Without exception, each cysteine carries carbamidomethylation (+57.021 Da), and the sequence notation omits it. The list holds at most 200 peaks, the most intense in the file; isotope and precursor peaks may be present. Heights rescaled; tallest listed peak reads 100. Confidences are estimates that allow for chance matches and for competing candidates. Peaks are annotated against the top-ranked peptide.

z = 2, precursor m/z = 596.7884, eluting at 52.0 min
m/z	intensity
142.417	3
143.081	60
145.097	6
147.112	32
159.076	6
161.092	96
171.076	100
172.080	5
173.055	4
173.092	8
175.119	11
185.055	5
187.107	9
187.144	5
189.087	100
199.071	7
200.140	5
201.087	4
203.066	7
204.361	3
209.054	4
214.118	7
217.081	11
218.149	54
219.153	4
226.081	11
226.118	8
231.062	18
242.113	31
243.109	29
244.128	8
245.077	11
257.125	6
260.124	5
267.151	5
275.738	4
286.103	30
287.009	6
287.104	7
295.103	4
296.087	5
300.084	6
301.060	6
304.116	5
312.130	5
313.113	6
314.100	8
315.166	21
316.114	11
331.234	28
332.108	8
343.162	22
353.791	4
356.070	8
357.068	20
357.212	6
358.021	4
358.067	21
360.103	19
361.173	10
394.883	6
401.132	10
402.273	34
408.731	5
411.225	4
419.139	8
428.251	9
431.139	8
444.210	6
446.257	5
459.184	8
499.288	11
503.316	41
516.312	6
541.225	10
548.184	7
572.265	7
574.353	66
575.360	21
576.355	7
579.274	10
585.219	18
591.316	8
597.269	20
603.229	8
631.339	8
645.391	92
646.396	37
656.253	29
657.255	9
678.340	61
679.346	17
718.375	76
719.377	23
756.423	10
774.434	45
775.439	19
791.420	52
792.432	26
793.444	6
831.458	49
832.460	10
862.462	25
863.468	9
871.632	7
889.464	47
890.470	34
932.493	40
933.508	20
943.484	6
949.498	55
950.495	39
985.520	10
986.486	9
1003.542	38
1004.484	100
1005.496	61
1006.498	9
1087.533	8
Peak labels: 147.112: y1 +K | 218.149: y2 +A | 331.234: y3 +I | 402.273: y4 +A | 503.316: y5 +T | 574.353: y6 +A | 645.391: y7 +A | 774.434: y8 +E | 889.464: y9 +D | 1004.484: y10 +D | 189.087: b2 +ST | 304.116: b3 +D | 419.139: b4 +D | 548.184: b5 +E | 200.140: y2-H2O | 756.423: y8-H2O | 986.486: y10-H2O | 1087.533: y11-H2O | 171.076: b2-H2O | 286.103: b3-H2O | 401.132: b4-H2O | 161.092: a2 | 143.081: internal AA | 145.097: internal AT-CO | 173.092: internal AT | 199.071: internal TD-H2O | 201.087: internal EA | 203.066: internal DD-CO | 217.081: internal TD | 226.118: internal AAT-H2O | 231.062: internal DD | 244.128: internal AAT | 245.077: internal DE | 314.100: internal TDD-H2O | 315.166: internal AATA | 316.114: internal DEA | 332.108: internal TDD | 357.212: internal ATAI | 360.103: internal DDE | 431.139: internal DDEA | 172.080: b2-H2O 13C | 219.153: y2 13C | 287.104: b3-H2O 13C | 575.360: y6 13C | 646.396: y7 13C | 775.439: y8 13C | 890.470: y9 13C | 1005.496: y10 13C | 1006.498: y10 13C2
Leading candidate: STDDEAATAIAK
ID confidence: near certain
Modifications: none
Elemental formula: C48H81N13O22
Monoisotopic mass: 1191.5619 Da
Explained intensity: 57%
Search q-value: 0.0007
Precursor neutral mass: 1191.562 Da
Order taken from the database: S1-T2

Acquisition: Conditions of this sample: organism: Bdellovibrio bacteriovorus; material: cells; extract: whole cell extract; method: Q Exactive, HCD, 120 min gradient. The digesting enzyme was trypsin. Ion dissociation was performed by HCD.